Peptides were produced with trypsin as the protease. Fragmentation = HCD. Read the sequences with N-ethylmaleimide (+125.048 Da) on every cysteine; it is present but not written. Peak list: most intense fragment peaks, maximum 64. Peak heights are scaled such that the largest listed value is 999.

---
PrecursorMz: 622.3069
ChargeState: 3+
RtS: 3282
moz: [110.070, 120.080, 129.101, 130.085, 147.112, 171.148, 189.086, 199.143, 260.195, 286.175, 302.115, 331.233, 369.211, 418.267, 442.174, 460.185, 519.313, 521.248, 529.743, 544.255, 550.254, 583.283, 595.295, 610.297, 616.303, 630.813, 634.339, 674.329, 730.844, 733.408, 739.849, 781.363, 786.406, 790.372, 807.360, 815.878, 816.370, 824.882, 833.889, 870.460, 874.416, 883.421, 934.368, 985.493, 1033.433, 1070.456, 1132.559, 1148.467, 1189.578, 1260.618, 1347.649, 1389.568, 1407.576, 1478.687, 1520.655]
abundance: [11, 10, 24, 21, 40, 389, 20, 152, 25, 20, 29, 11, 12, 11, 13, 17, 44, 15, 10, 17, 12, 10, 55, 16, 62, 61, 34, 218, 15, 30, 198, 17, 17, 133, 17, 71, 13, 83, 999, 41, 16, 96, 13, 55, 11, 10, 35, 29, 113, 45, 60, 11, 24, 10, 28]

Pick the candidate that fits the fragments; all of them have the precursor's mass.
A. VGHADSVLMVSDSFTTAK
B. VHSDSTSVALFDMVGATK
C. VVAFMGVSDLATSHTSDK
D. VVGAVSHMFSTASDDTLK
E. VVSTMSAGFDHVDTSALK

Candidate E.

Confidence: near certain, 99%
Fragment matches:
  110.07 imm H
  120.08 imm F
  129.10 y1-18
  130.09 y1-17
  147.11 y1
  171.15 a2
  189.09 internal ST
  199.14 b2
  260.20 y2
  286.18 b3
  331.23 y3
  369.21 b4-18
  418.27 y4
  519.31 y5
  595.30 y11^2
  630.81 y12^2
  634.34 y6
  674.33 y13^2
  730.84 y14-18^2
  733.41 y7
  739.85 y14^2
  781.36 y15-18^2
  790.37 y15^2
  824.88 y16-18^2
  833.89 y16^2
  870.46 y8
  874.42 y17-18^2
  883.42 y17^2
  985.49 y9
  1132.56 y10
  1189.58 y11
  1260.62 y12
  1347.65 y13
  1478.69 y14